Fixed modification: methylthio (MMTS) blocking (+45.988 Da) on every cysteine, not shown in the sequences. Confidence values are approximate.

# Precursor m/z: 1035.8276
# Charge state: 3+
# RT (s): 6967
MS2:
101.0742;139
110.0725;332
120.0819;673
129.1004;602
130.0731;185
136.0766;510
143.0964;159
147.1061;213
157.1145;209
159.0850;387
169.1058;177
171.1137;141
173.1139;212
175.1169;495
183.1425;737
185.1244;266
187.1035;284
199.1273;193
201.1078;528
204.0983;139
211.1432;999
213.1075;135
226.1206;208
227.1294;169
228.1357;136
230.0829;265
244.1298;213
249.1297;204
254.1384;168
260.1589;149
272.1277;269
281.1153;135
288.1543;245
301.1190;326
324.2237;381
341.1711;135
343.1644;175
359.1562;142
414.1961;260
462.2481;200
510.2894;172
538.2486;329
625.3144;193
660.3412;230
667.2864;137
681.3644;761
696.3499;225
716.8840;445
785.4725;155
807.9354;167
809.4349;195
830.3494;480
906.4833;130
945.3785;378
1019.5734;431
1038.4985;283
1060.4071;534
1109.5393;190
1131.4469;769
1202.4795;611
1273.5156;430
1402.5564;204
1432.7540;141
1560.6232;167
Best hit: IPIPAGHVYAINDALSAEAAADDYETCLR
Certainty: 0.99
Modifications: only the fixed ones
Chemical formula: C135H209N35O45S2
Mass error: +0.9 ppm
Matched intensity: 51%
Cleavages seen: 17 of 28
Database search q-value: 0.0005
Matched peaks: imm H 110.0725 | imm Y 136.0766 | y1 175.1169 | b2 211.1432 | internal IN 228.1357 | b3 324.2237 | internal SAEA 359.1562 | internal AIND 414.1961 | internal PAGHV 462.2481 | b10(2+) 510.2894 | y4 538.2486 | y5 667.2864 | b13(2+) 681.3644 | b14(2+) 716.8840 | b8 785.4725 | b16-H2O(2+) 807.9354 | y6 830.3494 | y7 945.3785 | b10 1019.5734 | y8 1060.4071 | y9 1131.4469 | y10 1202.4795 | y11 1273.5156 | y12 1402.5564 | b14 1432.7540 | y14 1560.6232

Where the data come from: The sample was prepared from Solanum tuberosum. Sample details: material: tuber tissue. Peptides were produced with trypsin as the protease. Instrument: Q Exactive.